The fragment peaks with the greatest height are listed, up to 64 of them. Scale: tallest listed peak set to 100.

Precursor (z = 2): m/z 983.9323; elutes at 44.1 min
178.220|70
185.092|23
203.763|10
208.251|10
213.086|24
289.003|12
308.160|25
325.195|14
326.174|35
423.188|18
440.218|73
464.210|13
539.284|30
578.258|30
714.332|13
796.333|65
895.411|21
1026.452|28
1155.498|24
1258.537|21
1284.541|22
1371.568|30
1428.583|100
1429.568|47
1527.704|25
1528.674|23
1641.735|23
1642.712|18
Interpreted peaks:
185.092  a2
213.086  b2
308.160  b3-18
326.174  b3
423.188  b4-17
440.218  b4
464.210  y4
539.284  b5
578.258  y5
796.333  y7
895.411  y8
1026.452  y9
1155.498  y10
1258.537  b12
1284.541  y11
1371.568  y12
1428.583  y13
Candidates, best first:
1) DPLNVGSEEMVSMNDMAK | 0.99
Mods: none
Monoisotopic mass: 1965.8482 Da
Backbone bonds with an ion: 13 of 17
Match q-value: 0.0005
Measured neutral mass: 1965.850 Da
Residues whose order the peaks leave open: D1-P2, D15-K18

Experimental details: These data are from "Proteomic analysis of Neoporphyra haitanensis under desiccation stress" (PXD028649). Biological source: Pyropia haitanensis. Conditions of this sample: material: thalli; treatment: desiccation to 5% relative water content. Cleaved with trypsin. The measurements used Orbitrap Fusion Lumos as the mass spectrometer and HCD for fragmentation.